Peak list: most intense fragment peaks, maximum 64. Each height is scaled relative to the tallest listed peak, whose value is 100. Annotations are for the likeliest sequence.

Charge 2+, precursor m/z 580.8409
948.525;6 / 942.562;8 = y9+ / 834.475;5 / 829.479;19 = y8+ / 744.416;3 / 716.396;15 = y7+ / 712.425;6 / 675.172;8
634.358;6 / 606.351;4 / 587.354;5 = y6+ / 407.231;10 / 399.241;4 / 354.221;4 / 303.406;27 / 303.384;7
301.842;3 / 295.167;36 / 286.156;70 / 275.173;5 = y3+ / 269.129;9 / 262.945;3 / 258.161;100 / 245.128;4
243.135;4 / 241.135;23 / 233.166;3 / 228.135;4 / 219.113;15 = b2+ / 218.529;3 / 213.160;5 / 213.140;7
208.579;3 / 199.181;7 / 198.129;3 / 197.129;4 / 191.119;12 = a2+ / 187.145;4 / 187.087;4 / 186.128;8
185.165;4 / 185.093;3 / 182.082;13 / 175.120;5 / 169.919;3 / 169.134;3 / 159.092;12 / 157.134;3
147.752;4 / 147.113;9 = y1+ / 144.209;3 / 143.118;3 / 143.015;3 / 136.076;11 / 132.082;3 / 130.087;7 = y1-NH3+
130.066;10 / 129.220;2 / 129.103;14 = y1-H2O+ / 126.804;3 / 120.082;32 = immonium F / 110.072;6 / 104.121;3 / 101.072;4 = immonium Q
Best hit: FAILEQALGAK
Posterior probability: 0.99
Runners-up: none close
Modifications: none | Molecular formula: C54H89N13O15 | Calculated mass: 1159.6601 Da | Share of listed intensity explained: 23% | Bonds covered: 6 of 10 | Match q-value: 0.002 | Protein: AT02348p (UQCR-C2, Q9VV75) | Location: 276-286 | Taxon: Drosophila melanogaster | Measured neutral mass: 1159.667 Da | Cleavage: one end was not made by the enzyme

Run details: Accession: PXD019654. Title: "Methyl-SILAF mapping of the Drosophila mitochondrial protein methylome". Sampled organism(s): Drosophila melanogaster. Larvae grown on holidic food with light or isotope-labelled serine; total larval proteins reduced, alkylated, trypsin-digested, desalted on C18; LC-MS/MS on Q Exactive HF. Digested with trypsin. Fragmentation | HCD.